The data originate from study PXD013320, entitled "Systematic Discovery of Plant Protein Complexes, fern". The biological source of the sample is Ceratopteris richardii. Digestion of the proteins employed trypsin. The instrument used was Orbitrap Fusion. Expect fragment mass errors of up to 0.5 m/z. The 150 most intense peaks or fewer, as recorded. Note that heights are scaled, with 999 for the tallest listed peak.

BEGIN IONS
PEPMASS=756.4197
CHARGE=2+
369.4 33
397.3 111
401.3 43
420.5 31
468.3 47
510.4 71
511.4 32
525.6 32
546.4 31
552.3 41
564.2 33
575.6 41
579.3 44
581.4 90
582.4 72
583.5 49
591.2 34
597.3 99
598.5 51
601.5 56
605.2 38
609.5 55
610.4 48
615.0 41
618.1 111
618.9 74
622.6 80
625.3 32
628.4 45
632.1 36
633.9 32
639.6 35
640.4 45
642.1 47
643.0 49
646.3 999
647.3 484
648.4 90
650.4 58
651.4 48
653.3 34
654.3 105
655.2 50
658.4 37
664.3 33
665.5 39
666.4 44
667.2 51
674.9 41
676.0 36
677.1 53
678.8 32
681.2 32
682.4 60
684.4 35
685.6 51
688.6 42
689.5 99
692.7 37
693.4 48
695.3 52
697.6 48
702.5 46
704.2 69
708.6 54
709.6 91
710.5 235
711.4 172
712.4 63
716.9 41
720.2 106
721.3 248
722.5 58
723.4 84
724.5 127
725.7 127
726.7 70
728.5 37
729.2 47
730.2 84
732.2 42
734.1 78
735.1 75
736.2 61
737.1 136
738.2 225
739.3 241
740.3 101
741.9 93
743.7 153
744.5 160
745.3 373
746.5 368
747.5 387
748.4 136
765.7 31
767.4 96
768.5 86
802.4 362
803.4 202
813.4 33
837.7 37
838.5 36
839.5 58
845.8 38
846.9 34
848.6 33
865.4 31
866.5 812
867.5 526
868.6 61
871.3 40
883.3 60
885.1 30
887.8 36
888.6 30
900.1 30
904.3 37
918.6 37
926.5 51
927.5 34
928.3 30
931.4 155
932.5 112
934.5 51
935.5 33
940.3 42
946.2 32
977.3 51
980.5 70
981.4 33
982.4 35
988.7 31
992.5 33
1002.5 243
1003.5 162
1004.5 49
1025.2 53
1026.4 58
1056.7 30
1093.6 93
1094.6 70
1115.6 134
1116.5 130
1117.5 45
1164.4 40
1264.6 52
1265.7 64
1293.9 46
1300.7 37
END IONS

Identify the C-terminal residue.
Lysine, i.e. K.

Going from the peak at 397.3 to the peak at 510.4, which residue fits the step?
A residue mass of 113.1, that of leucine or isoleucine (L/I), matches the observed gap of 113.1.

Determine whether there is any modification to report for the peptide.
None.

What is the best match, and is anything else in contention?
VIAIIAEGVPEGDTK
Confidence in the match: 0.99
Competing matches: none

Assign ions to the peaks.
ion	m/z
y6	646.3
y7	745.3
y8	802.4
y9	931.4
y10	1002.5
y11	1115.6
b4	397.3
b5	510.4
b6	581.4
b7	710.5
b8	767.4
b9	866.5
b13	1264.6
b9-H2O	848.6
parent-H2O²⁺	747.5
b5 13C	511.4
y6 13C	647.3
y8 13C	803.4
b9 13C	867.5
y9 13C	932.5
y10 13C	1003.5

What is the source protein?
ATP citrate synthase (KP509_07G079400, A0A8T2UBI5), residues 106 to 120.